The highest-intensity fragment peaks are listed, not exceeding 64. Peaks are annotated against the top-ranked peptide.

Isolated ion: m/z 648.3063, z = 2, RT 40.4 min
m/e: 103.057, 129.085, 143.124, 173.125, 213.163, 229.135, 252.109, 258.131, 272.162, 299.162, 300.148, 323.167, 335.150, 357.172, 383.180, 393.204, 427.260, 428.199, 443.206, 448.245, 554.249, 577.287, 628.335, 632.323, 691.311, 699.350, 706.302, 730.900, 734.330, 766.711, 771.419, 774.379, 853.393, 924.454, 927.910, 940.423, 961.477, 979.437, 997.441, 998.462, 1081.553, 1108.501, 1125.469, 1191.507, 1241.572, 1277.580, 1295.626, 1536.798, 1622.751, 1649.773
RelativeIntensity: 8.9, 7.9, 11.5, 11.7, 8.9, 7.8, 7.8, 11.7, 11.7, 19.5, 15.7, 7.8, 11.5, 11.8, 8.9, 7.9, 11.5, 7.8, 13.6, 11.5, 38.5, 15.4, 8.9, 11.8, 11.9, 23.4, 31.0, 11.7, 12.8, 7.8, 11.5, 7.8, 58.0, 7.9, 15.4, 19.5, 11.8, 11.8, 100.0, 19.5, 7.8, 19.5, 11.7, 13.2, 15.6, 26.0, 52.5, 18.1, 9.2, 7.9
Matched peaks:
y2	335.150
y4	577.287
y6	853.393
y7	940.423
y8	997.441
b9	961.477
y8-H2O	979.437
y9-H2O(2+)	554.249
Rank 1: GLQGSFEELC[Carbamidomethyl]R [99%]
Modified residues: carbamidomethylation on C10; Mass error: +0.4 ppm; Explained intensity: 32%; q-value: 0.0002; Protein match: Long-chain-fatty-acid--CoA ligase 1 (Acsl1, P41216); Species: Mus musculus; Residues the ladder does not order: G1-Q3, F6-E7, E8-L9, C10-R11

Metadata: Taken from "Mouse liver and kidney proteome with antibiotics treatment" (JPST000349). The biological material was derived from Mus musculus. The protease used was trypsin. The measurements were made on TripleTOF 5600.